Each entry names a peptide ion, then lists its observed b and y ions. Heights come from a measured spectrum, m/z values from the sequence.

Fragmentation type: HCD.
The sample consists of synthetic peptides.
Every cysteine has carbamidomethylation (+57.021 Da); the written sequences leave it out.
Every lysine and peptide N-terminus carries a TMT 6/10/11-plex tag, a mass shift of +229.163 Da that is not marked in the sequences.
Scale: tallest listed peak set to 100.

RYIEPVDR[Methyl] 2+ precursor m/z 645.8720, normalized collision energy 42
189.135	100	y1
304.162	2	y2
386.271	13	b1
396.234	9	b4++
444.761	12	b5++
500.283	28	y4
549.335	3	b2
551.808	10	b7++
629.325	4	y5
662.419	3	b3
742.409	2	y6
791.461	13	b4
905.473	11	y7
987.582	3	b6
1102.609	16	b7

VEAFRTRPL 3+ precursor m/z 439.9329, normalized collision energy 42
229.155	42	y2
321.706	2	y5++
329.239	65	b1
385.256	9	y3
416.748	12	b5++
430.759	13	y7++
458.281	100	b2
467.271	8	b6++
486.303	27	y4
495.280	9	y8++
529.318	48	b3
676.387	8	b4

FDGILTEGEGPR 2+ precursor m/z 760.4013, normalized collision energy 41
175.119	29	y1
272.172	15	y2
329.193	100	y3
377.239	18	b1
458.236	2	y4
492.266	73	b2
515.257	61	y5
549.287	49	b3
644.300	7	y6
662.371	59	b4
745.348	13	y7
775.455	37	b5
858.432	21	y8
876.503	12	b6
971.516	6	y9
1005.545	13	b7
1028.537	91	y10
1062.567	15	b8
1143.564	19	y11
1191.609	10	b9
1248.631	4	b10
1345.684	8	b11

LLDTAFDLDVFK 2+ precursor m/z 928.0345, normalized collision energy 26
343.254	30	b1
376.276	28	y1
456.338	28	b2
523.344	26	y2
571.365	100	b3
592.332	5	y8++
622.413	70	y3
672.413	15	b4
737.440	16	y4
743.450	22	b5
850.524	51	y5
890.518	15	b6
965.551	18	y6
1005.545	53	b7
1112.619	23	y7
1118.630	13	b8
1183.656	12	y8
1233.656	57	b9
1284.704	73	y9
1332.725	18	b10
1399.731	24	y10
1479.793	11	b11
1512.815	22	y11

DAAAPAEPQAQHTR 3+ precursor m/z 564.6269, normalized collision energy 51
175.119	15	y1
276.167	9	y2
345.197	34	b1
413.226	8	y3
416.234	57	b2
419.220	1	y7++
487.271	100	b3
541.284	6	y4
558.308	85	b4
612.321	13	y5
655.361	6	b5
726.398	5	b6
740.380	7	y6
837.433	10	y7
855.441	1	b7

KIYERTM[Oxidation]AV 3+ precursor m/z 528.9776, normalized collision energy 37
118.086	38	y1
189.123	46	y2
294.218	77	b1++
350.760	54	b2++
432.291	46	b3++
496.813	100	b4++
574.863	8	b5++
625.387	8	b6++
698.905	15	b7++
722.350	8	y6
998.498	8	y8

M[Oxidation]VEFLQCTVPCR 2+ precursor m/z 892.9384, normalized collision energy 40
175.119	72	y1
335.150	5	y2
377.206	25	b1
432.202	100	y3
476.274	5	b2
531.271	33	y4
605.317	16	b3
632.318	20	y5
752.385	22	b4
792.349	19	y6
865.469	12	b5
920.408	20	y7
1033.492	24	y8
1180.560	33	y9
1309.603	25	y10
1408.671	30	y11

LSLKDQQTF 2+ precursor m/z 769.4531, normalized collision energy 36
166.086	3	y1
267.134	3	y2
343.254	20	b1
430.286	15	b2
450.818	10	b4++
508.331	100	b5++
543.370	10	b3
572.361	26	b6++
636.390	44	b7++
686.914	16	b8++
900.628	2	b4
995.536	10	y6
1015.655	8	b5
1108.620	5	y7
1143.714	4	b6
1195.652	21	y8